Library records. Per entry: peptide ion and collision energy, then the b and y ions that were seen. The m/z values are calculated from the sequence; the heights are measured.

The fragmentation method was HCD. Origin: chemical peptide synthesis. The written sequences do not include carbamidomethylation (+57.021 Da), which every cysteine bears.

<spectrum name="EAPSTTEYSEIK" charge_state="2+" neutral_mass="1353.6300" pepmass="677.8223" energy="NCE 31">
<mz>577.782 1057.505 970.473 869.425 1154.558 768.377 260.197 639.335 147.113 201.087 476.271 613.301 389.239</mz>
<y>100 24 21 20 15 11 10 10 8 7 7 3 2</y>
<ion>"y_10++" "y_9" "y_8" "y_7" "y_10" "y_6" "y_2" "y_5" "y_1" "b_2" "y_4" "y_11++" "y_3"</ion>
</spectrum>

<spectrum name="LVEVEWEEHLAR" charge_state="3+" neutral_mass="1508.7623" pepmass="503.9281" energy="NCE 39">
<mz>754.384 496.299 940.464 625.342 1069.506 213.160 359.240 175.119 246.156 470.735 248.653 1168.575 342.202 535.257 377.696 313.174 584.791 756.393 649.312 668.333</mz>
<y>100 82 80 77 53 45 44 43 42 22 13 10 9 9 6 5 5 5 2 1</y>
<ion>"y_6" "y_4" "y_7" "y_5" "y_8" "b_2" "y_3" "y_1" "y_2" "y_7++" "y_4++" "y_9" "b_3" "y_8++" "y_6++" "y_5++" "y_9++" "b_6" "y_10++" "b_11++"</ion>
</spectrum>

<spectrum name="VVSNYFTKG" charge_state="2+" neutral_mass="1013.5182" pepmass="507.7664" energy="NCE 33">
<mz>816.389 199.144 305.182 204.134 452.250 915.457 615.314 729.357 286.176</mz>
<y>100 40 34 31 28 23 17 10 4</y>
<ion>"y_7" "b_2" "y_3" "y_2" "y_4" "y_8" "y_5" "y_6" "b_3"</ion>
</spectrum>

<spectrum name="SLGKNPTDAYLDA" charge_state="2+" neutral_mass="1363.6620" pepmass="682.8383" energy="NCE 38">
<mz>201.123 205.082 884.447 500.283 1047.510 813.410 407.209 318.166 386.240 442.727 258.145 698.383 299.171 1164.553 349.695</mz>
<y>100 97 95 64 31 29 20 19 14 13 7 7 3 3 2</y>
<ion>"b_2" "y_2" "b_9" "b_5" "b_10" "b_8" "b_8++" "y_3" "b_4" "b_9++" "b_3" "b_7" "b_6++" "y_11" "b_7++"</ion>
</spectrum>

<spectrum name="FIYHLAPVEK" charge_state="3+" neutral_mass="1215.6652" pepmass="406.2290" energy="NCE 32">
<mz>397.232 472.277 656.398 543.314 276.155 147.113 478.764 561.282 793.457 375.224 236.642 261.160 745.403 535.306 674.366 281.145 337.687 956.520 373.205 421.732</mz>
<y>100 99 53 52 45 37 26 21 14 13 12 9 8 6 6 5 2 2 1 1</y>
<ion>"y_7++" "y_4" "y_6" "y_5" "y_2" "y_1" "y_8++" "b_4" "y_7" "y_3" "y_4++" "b_2" "b_6" "y_9++" "b_5" "b_4++" "b_5++" "y_8" "b_6++" "b_7++"</ion>
</spectrum>

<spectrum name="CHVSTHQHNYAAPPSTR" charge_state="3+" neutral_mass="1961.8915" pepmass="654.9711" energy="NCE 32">
<mz>557.304 298.097 833.408 699.378 862.442 783.874 628.341 551.236 976.485 632.767 668.286 397.165 1113.544 850.362 703.805 279.156 689.834 460.251 494.214 740.358 722.304 175.119 987.421</mz>
<y>100 93 71 59 52 51 50 47 44 34 34 33 26 21 15 14 14 12 12 9 6 3 3</y>
<ion>"y_5" "b_2" "y_15++" "y_7" "y_8" "y_14++" "y_6" "b_9++" "y_9" "b_10++" "b_11++" "b_3" "y_10" "b_7" "b_12++" "y_5++" "y_12++" "y_4" "b_8++" "y_13++" "b_6" "y_1" "b_8"</ion>
</spectrum>

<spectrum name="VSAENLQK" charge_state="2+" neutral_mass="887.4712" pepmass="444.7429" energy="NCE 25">
<mz>789.410 702.378 187.108 631.341 502.298 395.209 147.113 275.171 351.693 258.145 388.255 614.314 742.373 387.187</mz>
<y>100 83 37 16 9 7 6 4 4 3 2 2 2 1</y>
<ion>"y_7" "y_6" "b_2" "y_5" "y_4" "y_7++" "y_1" "y_2" "y_6++" "b_3" "y_3" "b_6" "b_7" "b_4"</ion>
</spectrum>

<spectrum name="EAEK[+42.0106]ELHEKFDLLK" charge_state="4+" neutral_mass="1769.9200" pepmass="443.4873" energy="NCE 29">
<mz>481.273 515.290 147.113 636.353 571.832 260.197 373.281 721.406 635.376 381.557 488.308 763.471 343.862 524.287 892.514 424.571 201.087 446.761 547.966 785.927 382.239</mz>
<y>100 84 78 77 54 30 30 29 26 25 23 19 18 17 16 13 12 10 6 5 4</y>
<ion>"y_11+++" "y_8++" "y_1" "y_10++" "y_9++" "y_2" "y_3" "y_11++" "y_5" "y_9+++" "y_4" "y_6" "y_8+++" "y_12+++" "y_7" "y_10+++" "b_2" "y_7++" "y_13+++" "y_12++" "y_6++"</ion>
</spectrum>

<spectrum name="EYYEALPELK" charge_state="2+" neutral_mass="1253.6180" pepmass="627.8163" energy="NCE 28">
<mz>486.292 670.413 962.519 799.456 293.113 599.376 260.197 481.763 456.177 147.113 389.239 656.256 585.219 1125.583</mz>
<y>100 72 62 58 55 36 16 12 6 5 3 3 2 2</y>
<ion>"y_4" "y_6" "y_8" "y_7" "b_2" "y_5" "y_2" "y_8++" "b_3" "y_1" "y_3" "b_5" "b_4" "y_9"</ion>
</spectrum>

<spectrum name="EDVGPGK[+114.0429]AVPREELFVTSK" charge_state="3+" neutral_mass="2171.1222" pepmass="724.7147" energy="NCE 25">
<mz>914.999 886.489 245.077 603.330 688.383 964.534 652.864 837.962 344.145 335.193 234.145 809.452 401.167 147.113 797.379 434.261 868.416 1022.047 554.803 581.329 694.413 919.476</mz>
<y>100 65 29 27 26 15 12 11 7 6 5 5 4 3 3 2 2 2 1 1 1 1</y>
<ion>"y_16++" "y_15++" "b_2" "y_10++" "y_12++" "y_17++" "y_11++" "y_14++" "b_3" "y_3" "y_2" "y_13++" "b_4" "y_1" "b_7" "y_4" "b_8" "y_18++" "y_9++" "y_5" "y_6" "b_16++"</ion>
</spectrum>